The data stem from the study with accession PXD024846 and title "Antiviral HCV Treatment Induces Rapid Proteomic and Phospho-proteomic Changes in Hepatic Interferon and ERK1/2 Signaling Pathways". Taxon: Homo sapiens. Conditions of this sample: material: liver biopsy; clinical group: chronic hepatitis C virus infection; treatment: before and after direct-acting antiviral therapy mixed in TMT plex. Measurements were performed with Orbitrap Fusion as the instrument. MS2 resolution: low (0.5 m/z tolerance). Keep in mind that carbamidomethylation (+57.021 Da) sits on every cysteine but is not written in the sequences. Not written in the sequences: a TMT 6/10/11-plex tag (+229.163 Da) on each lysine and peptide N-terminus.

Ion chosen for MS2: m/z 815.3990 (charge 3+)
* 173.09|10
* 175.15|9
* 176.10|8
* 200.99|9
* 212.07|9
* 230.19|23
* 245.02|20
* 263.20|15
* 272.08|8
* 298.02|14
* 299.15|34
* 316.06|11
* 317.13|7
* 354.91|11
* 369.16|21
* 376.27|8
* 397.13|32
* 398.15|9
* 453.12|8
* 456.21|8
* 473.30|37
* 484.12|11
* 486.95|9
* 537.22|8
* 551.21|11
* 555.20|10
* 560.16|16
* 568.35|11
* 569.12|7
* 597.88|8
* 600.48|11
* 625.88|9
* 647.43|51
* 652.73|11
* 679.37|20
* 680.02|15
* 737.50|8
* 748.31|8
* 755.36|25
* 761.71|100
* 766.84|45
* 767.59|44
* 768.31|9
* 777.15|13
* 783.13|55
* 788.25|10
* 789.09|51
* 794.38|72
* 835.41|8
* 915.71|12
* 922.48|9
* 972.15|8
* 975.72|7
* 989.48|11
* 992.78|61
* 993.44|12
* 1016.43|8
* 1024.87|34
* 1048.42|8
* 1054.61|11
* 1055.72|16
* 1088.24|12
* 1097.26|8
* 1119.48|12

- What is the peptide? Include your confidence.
  1) S(+79.97)PGPPQVDGTPTM(+15.99)SLERPPR (99%)

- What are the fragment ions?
  p-H3PO4^3 (783.13), b5-H3PO4 (647.43), y19^2 (1024.87), b1 (397.13), y3 (369.16), y12^2 (679.37), y4^2 (263.20), b8-H3PO4 or b17-H3PO4^2 (989.48), b3 (551.21), y10^2 (600.48), y1 (175.15), b1 isotope (398.15), y2 (272.08)

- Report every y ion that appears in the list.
  y1, y2, y3, y4, y10, y12 and y19.

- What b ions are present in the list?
  b1 and b3.

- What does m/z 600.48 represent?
  The peak at m/z 600.48 is y10^2: the last 10 residues (PTMSLERPPR), charge 2+.

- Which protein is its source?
  Phosphoinositide 3-kinase adapter protein 1 (PIK3AP1, Q6ZUJ8), residues 759 to 778.